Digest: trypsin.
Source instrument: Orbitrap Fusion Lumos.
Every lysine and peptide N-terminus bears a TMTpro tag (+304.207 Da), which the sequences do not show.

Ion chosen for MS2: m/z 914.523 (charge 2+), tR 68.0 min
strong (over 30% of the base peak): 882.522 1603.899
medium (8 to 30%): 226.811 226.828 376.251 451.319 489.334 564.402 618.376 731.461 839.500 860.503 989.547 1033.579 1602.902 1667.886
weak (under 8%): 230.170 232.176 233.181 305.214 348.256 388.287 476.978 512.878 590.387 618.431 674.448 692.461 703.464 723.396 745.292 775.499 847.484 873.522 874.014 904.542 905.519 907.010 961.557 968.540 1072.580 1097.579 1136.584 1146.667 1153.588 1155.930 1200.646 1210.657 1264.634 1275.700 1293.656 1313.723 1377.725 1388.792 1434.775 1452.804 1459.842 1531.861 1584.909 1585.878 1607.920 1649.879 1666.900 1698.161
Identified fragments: 451.319: y1 +K, 564.402: y2 +L, 692.461: y3 +Q, 839.500: y4 +M[+15.9949], 968.540: y5 +E, 1097.579: y6 +E, 1210.657: y7 +I, 376.251: b1 +A, 489.334: b2 +L, 618.376: b3 +E, 731.461: b4 +I, 860.503: b5 +E, 989.547: b6 +E, 1136.584: b7 +M[+15.9949], 1264.634: b8 +Q, 1377.725: b9 +L, 674.448: y3-H2O, 775.499: y4-CH4SO, 904.542: y5-CH4SO, 1033.579: y6-CH4SO, 1146.667: y7-CH4SO, 1275.700: y8-CH4SO, 1388.792: y9-CH4SO, 1434.775: y9-H2O, 1072.580: b7-CH4SO, 1200.646: b8-CH4SO, 1313.723: b9-CH4SO, 348.256: a1, 590.387: a3, 703.464: a4, 961.557: a6, 882.522: precursor-CH4SO++, 905.519: precursor-H2O++, 305.214: tag ion
Candidate: ALEIEEM[+15.9949]QLK
Reliability: 99%
Mods: oxidation on M7 | Elemental formula: C68[13C]14H140N14[15N]4O25S | Calculated mass: 1827.0309 Da | Share of listed intensity explained: 66% | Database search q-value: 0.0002 | Residues whose order the peaks leave open: none